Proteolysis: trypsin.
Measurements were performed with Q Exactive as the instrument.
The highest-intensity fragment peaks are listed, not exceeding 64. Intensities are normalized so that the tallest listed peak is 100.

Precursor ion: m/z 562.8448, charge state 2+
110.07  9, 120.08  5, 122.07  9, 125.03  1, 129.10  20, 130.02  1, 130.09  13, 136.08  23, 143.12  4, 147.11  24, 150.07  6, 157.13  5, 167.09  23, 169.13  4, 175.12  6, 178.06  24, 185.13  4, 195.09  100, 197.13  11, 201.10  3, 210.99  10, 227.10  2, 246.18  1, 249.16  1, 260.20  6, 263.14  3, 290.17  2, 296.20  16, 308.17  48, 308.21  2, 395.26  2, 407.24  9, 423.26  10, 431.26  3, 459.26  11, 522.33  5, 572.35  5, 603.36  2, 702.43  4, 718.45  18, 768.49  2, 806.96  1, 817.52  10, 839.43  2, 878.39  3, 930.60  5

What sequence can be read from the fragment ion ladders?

The precursor at m/z 562.8448, charge 2+, has a neutral mass of 1123.675 Da.

Series: y; read from: C-terminus; start: water plus a proton (19.018):
y1 147.11: +128.09 = K
y2 260.20: +113.09 = L/I
y3 423.26: +163.06 = Y
y4 522.33: +99.07 = V
y6 718.45: +196.12 = a gap that fits P + V (order open)
y7 817.52: +99.07 = V
y8 930.60: +113.08 = L/I
From the end of the y ladder to the whole peptide (MH+): 194.08 = a gap that fits G + H (order open)

b series, read from the N-terminus, starting from a proton (1.007):
b2 195.09: +194.08 = a gap that fits G + H (order open)
b3 308.17: +113.08 = L/I
b4 407.24: +99.07 = V
b6 603.36: +196.12 = a gap that fits P + V (order open)
b7 702.43: +99.07 = V
Delta mass, final b ion to full peptide (MH+ minus water): 404.24 = a gap, left open

Result: [gap 194.08]LV[gap 196.12]VYLK, incomplete where a mass is shown. Any L could be I.

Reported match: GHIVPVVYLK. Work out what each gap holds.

- GH: calculated 194.080, observed 194.08
- PV: calculated 196.121, observed 196.12
Calculated mass 1123.675 Da; observed 1123.675 Da.

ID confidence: 0.99
Ions assigned:
110.07 → imm. H
129.10 → y1-H2O
130.09 → y1-NH3
136.08 → imm. Y
147.11 → y1
167.09 → a2
169.13 → internal-VP-CO
195.09 → b2
197.13 → internal-VP
260.20 → y2
263.14 → internal-VY
290.17 → b3-H2O
296.20 → internal-VPV
308.17 → b3
395.26 → internal-VPVV
407.24 → b4
423.26 → y3
459.26 → internal-PVVY
522.33 → y4
572.35 → internal-PVVYL
603.36 → b6
702.43 → b7
718.45 → y6
817.52 → y7
930.60 → y8